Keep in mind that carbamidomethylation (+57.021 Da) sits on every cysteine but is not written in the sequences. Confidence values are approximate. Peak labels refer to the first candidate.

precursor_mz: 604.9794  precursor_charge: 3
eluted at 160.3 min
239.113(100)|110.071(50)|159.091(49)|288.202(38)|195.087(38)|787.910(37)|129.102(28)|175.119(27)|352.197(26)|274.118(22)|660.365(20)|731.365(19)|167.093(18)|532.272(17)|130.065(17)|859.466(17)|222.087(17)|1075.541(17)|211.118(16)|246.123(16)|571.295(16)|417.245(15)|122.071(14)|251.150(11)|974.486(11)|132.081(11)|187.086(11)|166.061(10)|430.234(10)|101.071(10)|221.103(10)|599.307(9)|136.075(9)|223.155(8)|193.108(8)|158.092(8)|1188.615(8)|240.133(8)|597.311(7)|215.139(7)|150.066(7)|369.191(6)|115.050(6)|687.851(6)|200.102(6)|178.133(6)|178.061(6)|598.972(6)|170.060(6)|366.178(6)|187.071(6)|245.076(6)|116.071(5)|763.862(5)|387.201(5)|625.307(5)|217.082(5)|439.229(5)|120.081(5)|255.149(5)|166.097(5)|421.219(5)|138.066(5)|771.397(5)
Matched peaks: imm. Q = 101.071, imm. H = 110.071, y1-NH3 = 158.092, imm. W = 159.091, y1 = 175.119, internal-DA = 187.071, internal-AQ = 200.102, a2 = 211.118, internal-LT = 215.139, internal-TD = 217.082, b2-H2O = 221.103, internal-HL-CO = 223.155, b2 = 239.113, internal-DE = 245.076, internal-SW-CO = 246.123, internal-HL = 251.150, internal-SW = 274.118, y2 = 288.202, b3 = 352.197, internal-LSW-H2O = 369.191, internal-LSW = 387.201, y3 = 417.245, b4-H2O = 421.219, y7²⁺ = 430.234, b4 = 439.229, y4 = 532.272, y14³⁺ = 571.295, a5 = 597.311, precursor-H2O³⁺ = 598.972, precursor-NH3³⁺ = 599.307, b5 = 625.307, y5 = 660.365, y11²⁺ = 687.851, y12²⁺ = 731.365, y6-NH3 = 771.397, y13²⁺ = 787.910, y7 = 859.466, y8 = 974.486, y9 = 1075.541, y10 = 1188.615
Putative peptide: THLSWLTDAQKDEIR - firm, 99%
Mods: none; Formula: C79H125N23O26; Calculated mass: 1811.9166 Da; Bond coverage: 13 of 14; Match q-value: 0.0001

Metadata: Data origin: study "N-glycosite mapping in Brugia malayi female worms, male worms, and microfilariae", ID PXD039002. The sample is from Brugia malayi. Experimental condition: material: whole worms; time: adult male; treatment: PNGase F deglycosylation in 18O water; extract: total tryptic peptides (no enrichment). The protease used was trypsin. Data were collected on Q Exactive.